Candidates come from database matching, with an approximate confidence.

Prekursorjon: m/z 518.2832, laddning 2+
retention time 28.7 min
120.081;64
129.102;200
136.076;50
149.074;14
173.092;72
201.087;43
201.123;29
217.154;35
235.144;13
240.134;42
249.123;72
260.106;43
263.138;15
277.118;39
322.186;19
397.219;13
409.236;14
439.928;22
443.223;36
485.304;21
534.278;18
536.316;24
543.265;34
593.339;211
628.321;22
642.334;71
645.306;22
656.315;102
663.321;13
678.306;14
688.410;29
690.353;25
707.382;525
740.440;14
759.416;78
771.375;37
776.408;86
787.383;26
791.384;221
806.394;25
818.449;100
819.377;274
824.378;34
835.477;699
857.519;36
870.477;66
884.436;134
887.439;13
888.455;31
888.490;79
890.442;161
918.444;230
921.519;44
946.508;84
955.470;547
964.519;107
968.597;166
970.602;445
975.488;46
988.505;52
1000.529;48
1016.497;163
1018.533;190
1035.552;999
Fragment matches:
120.08  immonium F
173.09  a2
201.09  b2
322.19  y2
409.24  y7-H2O(2+)
443.22  b4
536.32  y4
593.34  y5
690.35  y6-NH3
707.38  y6
818.45  y7-NH3
835.48  y7
870.48  b8
946.51  y8-H2O
964.52  y8
1035.55  p
Sequence: AEKNGTIRF (near certain, 99%)
Mods: none
Elemental formula: C45H74N14O14
Intensity explained: 43%
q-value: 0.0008
From protein: Nucleoporin Nup37 (NUP37, Q8NFH4)
Organism: Homo sapiens
Precursor neutral mass: 1034.552 Da

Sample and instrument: The sample was taken from Homo sapiens. Sample conditions: strain: C8166; material: T cell line cells; treatment: HIV-1 IIIB infection; extract: HLA class I-bound peptides (W6/32 immunoprecipitation). Proteolytic digestion was not part of the sample preparation. Measured on Orbitrap Fusion Lumos.